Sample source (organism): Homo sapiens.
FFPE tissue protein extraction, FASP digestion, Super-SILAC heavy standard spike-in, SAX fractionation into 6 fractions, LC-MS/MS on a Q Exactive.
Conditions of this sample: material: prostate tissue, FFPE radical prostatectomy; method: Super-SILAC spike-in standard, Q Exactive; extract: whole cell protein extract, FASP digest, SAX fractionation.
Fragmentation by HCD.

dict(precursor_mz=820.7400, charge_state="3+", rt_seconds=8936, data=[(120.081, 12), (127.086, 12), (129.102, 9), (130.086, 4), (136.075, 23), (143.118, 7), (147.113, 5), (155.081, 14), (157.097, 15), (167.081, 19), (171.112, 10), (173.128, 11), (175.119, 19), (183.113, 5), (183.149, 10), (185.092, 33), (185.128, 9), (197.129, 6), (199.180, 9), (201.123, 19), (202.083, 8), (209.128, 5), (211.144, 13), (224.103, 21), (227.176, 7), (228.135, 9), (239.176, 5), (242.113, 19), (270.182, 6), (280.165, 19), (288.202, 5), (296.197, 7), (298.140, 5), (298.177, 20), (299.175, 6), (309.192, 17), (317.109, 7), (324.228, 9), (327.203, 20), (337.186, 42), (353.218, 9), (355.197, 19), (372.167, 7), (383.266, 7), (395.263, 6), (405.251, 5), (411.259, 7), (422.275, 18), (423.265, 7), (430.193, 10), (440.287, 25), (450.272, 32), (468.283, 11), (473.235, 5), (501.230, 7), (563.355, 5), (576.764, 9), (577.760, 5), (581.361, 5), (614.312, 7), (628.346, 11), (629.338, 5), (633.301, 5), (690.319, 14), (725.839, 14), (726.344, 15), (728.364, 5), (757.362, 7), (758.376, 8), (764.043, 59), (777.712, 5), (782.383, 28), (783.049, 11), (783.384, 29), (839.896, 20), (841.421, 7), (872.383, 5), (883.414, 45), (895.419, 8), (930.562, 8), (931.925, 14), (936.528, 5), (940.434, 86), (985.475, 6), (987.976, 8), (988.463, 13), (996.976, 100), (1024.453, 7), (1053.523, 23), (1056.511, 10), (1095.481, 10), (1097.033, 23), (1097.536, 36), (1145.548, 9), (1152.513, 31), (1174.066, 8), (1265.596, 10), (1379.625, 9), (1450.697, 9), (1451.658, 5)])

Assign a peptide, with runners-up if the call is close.
IGPSILNSDLAN[+0.9840]LGAEC[+57.0215]LRMLDS [confident, 98%]

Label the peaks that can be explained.
y18^2+ 996.976
y17^2+ 940.434
y21^3+ 764.043
y16^2+ 883.414
b4-18 337.186
y20^2+ isotope 1097.536
b5-18 450.272
y22^3+ isotope 783.384
y14^2+ 782.383
a5 440.287
y20^2+ 1097.033
y19^2+ 1053.523
internal-GPS-18 224.103
y15^2+ 839.896
internal-PSI 298.177
a4 327.203
b4 355.197
internal-PSI-18 280.165
internal-GPS 242.113
y13^2+ isotope 726.344
y17-17^2+ 931.925
y13^2+ 725.839
y12^2+ 690.319
y18-17^2+ 988.463
y22^3+ 783.049
b5 468.283
b2 171.112
internal-LNSD 430.193
y12 1379.625
y21^2+ 1145.548
y22^2+ 1174.066
y18-18^2+ 987.976
a2 143.118
internal-PSIL 411.259
internal-NSD 317.109
b6-18 563.355
b6 581.361